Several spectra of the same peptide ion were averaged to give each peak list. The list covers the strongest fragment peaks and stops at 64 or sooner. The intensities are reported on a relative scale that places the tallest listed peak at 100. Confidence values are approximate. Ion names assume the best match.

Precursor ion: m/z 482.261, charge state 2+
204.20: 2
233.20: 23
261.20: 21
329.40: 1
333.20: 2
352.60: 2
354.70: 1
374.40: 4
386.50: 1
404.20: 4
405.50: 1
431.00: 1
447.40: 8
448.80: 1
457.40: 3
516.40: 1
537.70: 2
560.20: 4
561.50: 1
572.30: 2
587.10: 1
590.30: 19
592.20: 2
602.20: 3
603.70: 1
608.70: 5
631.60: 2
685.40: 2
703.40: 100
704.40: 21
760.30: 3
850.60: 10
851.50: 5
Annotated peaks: 204.20 -> y2 | 333.20 -> y3 | 404.20 -> y4 | 590.30 -> y6 | 703.40 -> y7 | 850.60 -> y8 | 261.20 -> b2 | 374.40 -> b3 | 560.20 -> b5 | 760.30 -> b7 | 457.40 -> y5-H2O | 233.20 -> a2 | 704.40 -> y7 isotope | 851.50 -> y8 isotope
First choice: IFLDAAEGK
Estimated probability: 99%
Explained intensity: 85%; Bond coverage: 6 of 8; Protein: Uncharacterized protein UNK4.17 (SPAC2E11.17, O14082); Location: 371-379; Stretches of unproven order: D4-A5, G8-K9

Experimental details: Organism: Schizosaccharomyces pombe. For these spectra the fragmentation method was CID. MS2 resolution: low (0.5 m/z tolerance).